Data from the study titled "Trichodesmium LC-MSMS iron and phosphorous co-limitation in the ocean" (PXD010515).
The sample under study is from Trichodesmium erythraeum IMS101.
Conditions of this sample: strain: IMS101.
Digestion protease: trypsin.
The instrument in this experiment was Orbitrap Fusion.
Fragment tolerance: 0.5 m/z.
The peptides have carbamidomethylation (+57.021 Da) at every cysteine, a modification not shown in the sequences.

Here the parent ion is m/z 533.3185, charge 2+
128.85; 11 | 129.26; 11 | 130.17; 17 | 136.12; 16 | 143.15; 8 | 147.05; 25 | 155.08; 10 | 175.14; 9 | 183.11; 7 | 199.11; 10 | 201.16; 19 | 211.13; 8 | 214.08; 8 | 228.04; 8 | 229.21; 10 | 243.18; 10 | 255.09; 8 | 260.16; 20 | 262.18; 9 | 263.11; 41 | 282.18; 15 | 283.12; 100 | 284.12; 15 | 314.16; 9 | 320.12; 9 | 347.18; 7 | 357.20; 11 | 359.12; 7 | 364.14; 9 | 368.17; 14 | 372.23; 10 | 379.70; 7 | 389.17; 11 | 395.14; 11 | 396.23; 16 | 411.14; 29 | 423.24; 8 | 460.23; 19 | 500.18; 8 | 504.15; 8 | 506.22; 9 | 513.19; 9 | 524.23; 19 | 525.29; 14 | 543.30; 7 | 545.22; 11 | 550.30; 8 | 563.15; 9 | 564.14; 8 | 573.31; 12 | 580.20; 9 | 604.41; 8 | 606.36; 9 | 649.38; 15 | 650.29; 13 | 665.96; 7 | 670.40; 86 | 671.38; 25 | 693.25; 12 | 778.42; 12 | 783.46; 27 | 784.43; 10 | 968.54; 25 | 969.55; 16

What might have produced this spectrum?
PGQLPLAELK
ID confidence: almost certain
Runners-up: -

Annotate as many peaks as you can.
283.12: b3 | 670.40: y6 | 783.46: y7 | 671.38: y6 isotope | 968.54: y9 | 147.05: y1 | 260.16: y2 | 460.23: y4 | 524.23: prec-18^2+ | 969.55: y9 isotope | 396.23: b4 | 649.38: a7 | 368.17: a4 | 573.31: y5 | 778.42: a8 | 389.17: y3 | 243.18: y2-17 | 155.08: b2 | 784.43: y7 isotope | 372.23: y3-17 | 606.36: b6 | 255.09: a3

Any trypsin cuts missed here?
None.

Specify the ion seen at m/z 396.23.
The ion b4 accounts for m/z 396.23: the first 4 residues (PGQL), charge 1+.